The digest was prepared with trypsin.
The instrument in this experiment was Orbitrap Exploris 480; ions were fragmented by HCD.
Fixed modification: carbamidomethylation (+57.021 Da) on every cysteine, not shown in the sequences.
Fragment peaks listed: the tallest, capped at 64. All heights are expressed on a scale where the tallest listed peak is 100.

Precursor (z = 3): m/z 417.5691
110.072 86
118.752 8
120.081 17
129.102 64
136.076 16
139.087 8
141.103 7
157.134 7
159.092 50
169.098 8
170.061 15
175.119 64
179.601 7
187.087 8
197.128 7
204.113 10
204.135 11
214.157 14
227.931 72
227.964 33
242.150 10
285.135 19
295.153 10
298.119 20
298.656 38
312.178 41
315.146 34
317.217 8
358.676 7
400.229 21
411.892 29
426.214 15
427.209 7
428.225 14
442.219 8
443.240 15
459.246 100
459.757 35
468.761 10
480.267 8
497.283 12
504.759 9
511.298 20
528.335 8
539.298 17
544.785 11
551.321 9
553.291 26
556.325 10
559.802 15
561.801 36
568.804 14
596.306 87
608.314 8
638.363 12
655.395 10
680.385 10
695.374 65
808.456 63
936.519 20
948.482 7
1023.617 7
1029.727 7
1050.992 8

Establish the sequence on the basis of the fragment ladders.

Precursor m/z 417.5691 at 3+ works out to 1249.685 Da neutral mass.

The y ions, taken from the C-terminus, build up from water plus a proton (19.018):
y1 175.119: +156.101 = R
y2 312.178: +137.059 = H
y3 459.246: +147.068 = F
y4 596.306: +137.060 = H
y5 695.374: +99.068 = V
y6 808.456: +113.082 = L/I
y7 936.519: +128.063 = Q
Last y -> MH+ (whole peptide): 314.17 = a gap that fits K + W (order open)

b ladder from the N-terminus, baseline proton = 1.007:
b 443.240: +442.233 = an unread stretch
b 556.325: +113.085 = L/I
b 655.395: +99.070 = V

Putting the steps together: <314.17>QLVHFHR. This is not a full sequence. Mass does not tell L from I, so L stands for either.

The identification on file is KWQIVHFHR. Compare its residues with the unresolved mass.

The gap of 314.17 is KW, calculated 314.174.
The whole peptide comes to 1249.683 Da, against 1249.685 measured.

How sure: 99%
Peak identities: 110.072 immonium H | 120.081 immonium F | 159.092 immonium W | 175.119 y1 | 214.157 int. QI-28 | 242.150 int. QI | 285.135 int. HF | 295.153 y2-17 | 298.656 y4(2+) | 312.178 y2 | 315.146 int. WQ | 411.892 parent-17(3+) | 426.214 b3-17 | 442.219 y3-17 | 443.240 b3 | 459.246 y3 | 468.761 y7(2+) | 539.298 b4-17 | 553.291 y8-17(2+) | 556.325 b4 | 561.801 y8(2+) | 596.306 y4 | 638.363 b5-17 | 655.395 b5 | 695.374 y5 | 808.456 y6 | 936.519 y7